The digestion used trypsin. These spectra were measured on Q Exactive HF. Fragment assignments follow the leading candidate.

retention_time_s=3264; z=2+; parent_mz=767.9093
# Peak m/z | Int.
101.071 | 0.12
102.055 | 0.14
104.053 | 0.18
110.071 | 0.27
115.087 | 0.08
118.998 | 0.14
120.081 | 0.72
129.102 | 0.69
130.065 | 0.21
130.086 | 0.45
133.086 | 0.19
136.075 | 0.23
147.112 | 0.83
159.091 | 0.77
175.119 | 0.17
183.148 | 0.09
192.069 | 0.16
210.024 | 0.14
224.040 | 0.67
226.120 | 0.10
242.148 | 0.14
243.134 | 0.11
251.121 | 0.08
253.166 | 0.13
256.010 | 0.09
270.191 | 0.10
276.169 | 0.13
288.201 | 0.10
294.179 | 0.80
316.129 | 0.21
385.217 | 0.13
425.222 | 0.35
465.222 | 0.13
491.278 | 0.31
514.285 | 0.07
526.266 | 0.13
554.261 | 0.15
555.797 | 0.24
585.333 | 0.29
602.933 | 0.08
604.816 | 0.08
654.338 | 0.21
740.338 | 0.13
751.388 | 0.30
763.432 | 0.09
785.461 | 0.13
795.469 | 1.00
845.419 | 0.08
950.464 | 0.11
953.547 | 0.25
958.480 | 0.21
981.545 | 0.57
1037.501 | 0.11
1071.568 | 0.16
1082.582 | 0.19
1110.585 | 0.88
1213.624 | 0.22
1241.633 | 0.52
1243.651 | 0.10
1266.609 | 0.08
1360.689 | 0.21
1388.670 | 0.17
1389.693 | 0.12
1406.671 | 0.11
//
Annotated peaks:
mz,ion
147.11,y1 +K
294.18,y2 +F
425.22,y3 +M
554.26,y4 +E
740.34,y5 +W
950.46,y7 +PL
1037.50,y8 +S
270.19,b2 +LR
385.22,b3 +D
585.33,b5 +LS
795.47,b7 +PL
981.55,b8 +W
491.28,b8^2
1110.59,b9 +E
555.80,b9^2
1241.63,b10 +M
129.10,y1-H2O
130.09,y1-NH3
276.17,y2-H2O
253.17,b2-NH3
953.55,a8
316.13,internal WE
526.27,internal PLWE
102.06,imm. E
104.05,imm. M
120.08,imm. F
159.09,imm. W
Assignment: LRDLSPLWEMFK [0.99]
Mods: none
Molecular formula: C72H111N17O18S
Error: +1.7 ppm
Intensity explained: 64%
Backbone bonds with an ion: 9 of 11
Observed mass: 1533.804 Da